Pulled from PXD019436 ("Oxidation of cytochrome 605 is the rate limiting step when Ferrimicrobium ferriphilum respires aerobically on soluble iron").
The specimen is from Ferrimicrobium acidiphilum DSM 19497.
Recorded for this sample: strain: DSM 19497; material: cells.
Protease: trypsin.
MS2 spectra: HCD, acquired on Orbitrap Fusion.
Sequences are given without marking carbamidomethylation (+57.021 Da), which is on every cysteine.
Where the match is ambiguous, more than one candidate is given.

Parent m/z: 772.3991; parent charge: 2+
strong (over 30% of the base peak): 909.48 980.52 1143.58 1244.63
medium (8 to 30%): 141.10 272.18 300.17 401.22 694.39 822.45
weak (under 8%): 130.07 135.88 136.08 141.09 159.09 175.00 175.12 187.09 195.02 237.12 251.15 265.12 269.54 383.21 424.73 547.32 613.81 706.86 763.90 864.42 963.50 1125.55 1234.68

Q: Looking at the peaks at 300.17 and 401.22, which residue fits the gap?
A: Subtraction gives 101.05, which matches the residue mass of threonine (T) (101.05).

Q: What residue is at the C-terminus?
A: Arginine, written R.

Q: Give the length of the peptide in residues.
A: 13 residues in total.

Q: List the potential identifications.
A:
1. LWTYASQFTTGIR | secure

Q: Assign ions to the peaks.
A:
m/z 136.08: immonium Y
m/z 159.09: immonium W
m/z 175.12: y1
m/z 265.12: internal TY
m/z 272.18: a2
m/z 300.17: b2
m/z 383.21: b3-H2O
m/z 401.22: b3
m/z 547.32: y5
m/z 694.39: y6
m/z 706.86: y12-H2O++
m/z 822.45: y7
m/z 909.48: y8
m/z 980.52: y9
m/z 1143.58: y10
m/z 1244.63: y11